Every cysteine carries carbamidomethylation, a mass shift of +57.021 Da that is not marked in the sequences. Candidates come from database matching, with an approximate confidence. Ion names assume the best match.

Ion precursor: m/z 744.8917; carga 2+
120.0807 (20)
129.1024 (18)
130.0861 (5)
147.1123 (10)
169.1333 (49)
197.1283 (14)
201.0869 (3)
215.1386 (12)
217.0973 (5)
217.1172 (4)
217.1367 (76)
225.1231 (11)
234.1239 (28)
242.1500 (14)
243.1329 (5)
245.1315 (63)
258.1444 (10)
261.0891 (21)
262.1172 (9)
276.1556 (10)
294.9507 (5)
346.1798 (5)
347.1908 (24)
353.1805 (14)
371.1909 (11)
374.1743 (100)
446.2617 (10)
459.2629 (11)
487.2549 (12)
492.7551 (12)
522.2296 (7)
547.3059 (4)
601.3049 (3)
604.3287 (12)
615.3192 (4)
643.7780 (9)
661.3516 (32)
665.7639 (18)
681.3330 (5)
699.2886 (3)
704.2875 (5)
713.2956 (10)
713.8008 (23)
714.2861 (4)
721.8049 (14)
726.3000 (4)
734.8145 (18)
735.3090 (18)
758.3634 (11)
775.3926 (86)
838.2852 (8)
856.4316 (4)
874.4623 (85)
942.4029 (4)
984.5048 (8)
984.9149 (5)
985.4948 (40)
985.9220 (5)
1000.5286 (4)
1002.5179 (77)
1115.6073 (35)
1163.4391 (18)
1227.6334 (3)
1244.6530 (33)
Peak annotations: 129.1024 is y1-H2O; 130.0861 is y1-NH3; 147.1123 is y1; 201.0869 is internal-AE; 215.1386 is internal-EI-CO; 217.1367 is a2; 225.1231 is internal-EI-H2O; 242.1500 is internal-IQ; 243.1329 is internal-EI; 245.1315 is b2; 258.1444 is y2-H2O; 261.0891 is internal-ME; 276.1556 is y2; 346.1798 is a3; 347.1908 is y3; 353.1805 is internal-EIQ-H2O; 371.1909 is internal-EIQ; 374.1743 is b3; 446.2617 is y4; 459.2629 is a4; 487.2549 is b4; 492.7551 is y10-H2O++; 547.3059 is y5; 604.3287 is y6; 615.3192 is b5; 661.3516 is y7; 758.3634 is y8-NH3; 775.3926 is y8; 874.4623 is y9; 984.5048 is y10-H2O; 985.4948 is y10-NH3; 1002.5179 is y10; 1115.6073 is y11; 1227.6334 is y12-NH3; 1244.6530 is y12
Top hit: LMEIQVNGGTVAEK (99%)
Formula: C63H109N17O22S | Precursor error: +2.3 ppm | Residues the ladder does not order: L1-M2

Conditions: Sample origin: Homo sapiens. Precursors were fragmented using HCD.